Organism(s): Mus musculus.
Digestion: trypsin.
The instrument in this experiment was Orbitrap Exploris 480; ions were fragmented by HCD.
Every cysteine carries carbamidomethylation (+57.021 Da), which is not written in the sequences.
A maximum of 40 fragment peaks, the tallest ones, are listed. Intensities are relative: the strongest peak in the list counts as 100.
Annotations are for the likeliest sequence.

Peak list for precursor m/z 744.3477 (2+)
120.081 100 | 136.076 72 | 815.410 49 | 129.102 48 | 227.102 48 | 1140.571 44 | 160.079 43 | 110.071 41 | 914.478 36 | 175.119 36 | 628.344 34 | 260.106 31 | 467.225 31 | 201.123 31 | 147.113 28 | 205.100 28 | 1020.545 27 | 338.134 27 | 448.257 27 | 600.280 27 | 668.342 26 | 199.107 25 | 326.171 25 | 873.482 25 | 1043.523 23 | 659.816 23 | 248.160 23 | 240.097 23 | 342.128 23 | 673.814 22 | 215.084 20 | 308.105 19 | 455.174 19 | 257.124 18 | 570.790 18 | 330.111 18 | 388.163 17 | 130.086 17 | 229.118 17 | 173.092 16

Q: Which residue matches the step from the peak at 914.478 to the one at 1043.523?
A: Measured gap 129.045 versus residue mass 129.043: a match to glutamate (E).

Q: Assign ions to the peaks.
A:
immonium F: 120.081
y1-H2O: 129.102
y1-NH3: 130.086
y1: 147.113
a2: 205.100
b2-H2O: 215.084
y2: 248.160
internal PEV: 326.171
b3-H2O: 330.111
internal DPE: 342.128
internal FCF: 455.174
y9^2+: 570.790
y5: 668.342
y6: 815.410
y7: 914.478
y8: 1043.523
y9: 1140.571

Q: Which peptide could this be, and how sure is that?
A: {"MTDPEVFCFITK": 0.99}

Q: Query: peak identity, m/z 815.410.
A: Assignment for m/z 815.410: y6, i.e. the last 6 residues (FCFITK), charge 1+.

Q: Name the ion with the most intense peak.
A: The ion observed at m/z 120.081 is immonium F. It represents the immonium ion of phenylalanine.

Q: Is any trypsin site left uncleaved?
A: No missed sites.